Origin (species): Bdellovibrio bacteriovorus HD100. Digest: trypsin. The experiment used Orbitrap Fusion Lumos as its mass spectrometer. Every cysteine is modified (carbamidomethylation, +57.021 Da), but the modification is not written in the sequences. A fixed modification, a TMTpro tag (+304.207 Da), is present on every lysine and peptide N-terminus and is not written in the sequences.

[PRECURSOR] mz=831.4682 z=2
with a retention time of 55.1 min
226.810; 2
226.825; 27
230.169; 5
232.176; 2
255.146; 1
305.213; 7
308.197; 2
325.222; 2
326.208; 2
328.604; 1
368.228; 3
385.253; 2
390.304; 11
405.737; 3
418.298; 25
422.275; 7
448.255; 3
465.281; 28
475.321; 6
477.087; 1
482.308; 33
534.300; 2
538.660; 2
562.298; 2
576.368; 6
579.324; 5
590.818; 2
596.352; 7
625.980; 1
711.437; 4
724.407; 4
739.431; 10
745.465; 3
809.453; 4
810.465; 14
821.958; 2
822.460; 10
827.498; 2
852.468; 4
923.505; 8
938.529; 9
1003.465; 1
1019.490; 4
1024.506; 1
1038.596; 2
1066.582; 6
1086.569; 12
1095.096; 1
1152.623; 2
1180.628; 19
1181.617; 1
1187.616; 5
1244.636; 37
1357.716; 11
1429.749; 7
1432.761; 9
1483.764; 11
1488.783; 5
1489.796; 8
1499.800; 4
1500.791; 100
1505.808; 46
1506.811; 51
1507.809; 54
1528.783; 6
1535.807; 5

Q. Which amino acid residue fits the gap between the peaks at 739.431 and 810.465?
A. Gap of 71.034 observed, consistent with residue mass 71.037 for alanine (A).

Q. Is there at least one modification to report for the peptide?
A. No modifications to list.

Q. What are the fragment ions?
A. intact tag = 305.21, int(PPI) = 308.20, y3-NH3 = 368.23, y3 = 385.25, a1 = 390.30, b1 = 418.30, y4-NH3 = 465.28, b2 = 475.32, y4 = 482.31, b3 = 576.37, y5-NH3 = 579.32, y5 = 596.35, a4 = 711.44, y6 = 724.41, b4 = 739.43, b5 = 810.47, precursor-H2O(2+) = 822.46, y7 = 852.47, y8 = 923.51, b6 = 938.53, a7 = 1038.60, b7 = 1066.58, y9 = 1086.57, b8 = 1180.63, y10 = 1187.62, y11 = 1244.64, b10-NH3 = 1357.72

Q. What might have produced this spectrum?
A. LGTYAQQNPPIR [0.99]